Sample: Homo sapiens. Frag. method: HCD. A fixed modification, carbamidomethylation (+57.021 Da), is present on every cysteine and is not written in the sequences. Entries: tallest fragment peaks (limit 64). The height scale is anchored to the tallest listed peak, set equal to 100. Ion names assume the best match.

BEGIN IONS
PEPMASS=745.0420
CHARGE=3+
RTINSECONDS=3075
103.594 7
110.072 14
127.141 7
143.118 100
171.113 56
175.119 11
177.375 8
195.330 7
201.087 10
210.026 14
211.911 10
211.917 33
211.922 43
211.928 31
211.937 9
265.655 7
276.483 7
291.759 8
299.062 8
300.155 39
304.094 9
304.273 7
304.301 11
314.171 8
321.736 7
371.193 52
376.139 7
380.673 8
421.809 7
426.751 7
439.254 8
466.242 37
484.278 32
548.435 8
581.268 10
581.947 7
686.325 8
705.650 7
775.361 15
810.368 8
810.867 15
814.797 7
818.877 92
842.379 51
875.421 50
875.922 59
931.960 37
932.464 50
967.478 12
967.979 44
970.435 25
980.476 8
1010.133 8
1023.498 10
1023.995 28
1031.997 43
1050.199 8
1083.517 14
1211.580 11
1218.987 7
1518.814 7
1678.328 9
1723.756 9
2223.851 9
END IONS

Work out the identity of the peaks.
mz,ion
110.072,immonium H
143.118,a2
171.113,b2
175.119,y1
201.087,internal EA
300.155,b3
314.171,internal EAL
371.193,b4
466.242,y4
484.278,b5
581.268,y5
775.361,y14++
810.368,y15-NH3++
810.867,y15-NH3++ 13C
818.877,y15++
842.379,y8
875.421,y16++
875.922,b17-NH3++
931.960,y17++
932.464,y17++ 13C
967.478,y18++
970.435,y9
1031.997,y19++
1083.517,y10
1211.580,y11

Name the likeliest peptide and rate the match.
AVEALISNSHQLQGGFDGYAR
Probability: 0.99
Could also be: none close

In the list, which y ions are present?
y1, y4, y5, y8, y9, y10, y11, y14, y15, y16, y17, y18 and y19.

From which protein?
Transcription factor Maf (MAF, O75444), residues 113 to 133.

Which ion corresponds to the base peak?
The signal at m/z 143.118 is annotated a2: the first 2 residues (AV), charge 1+, minus CO.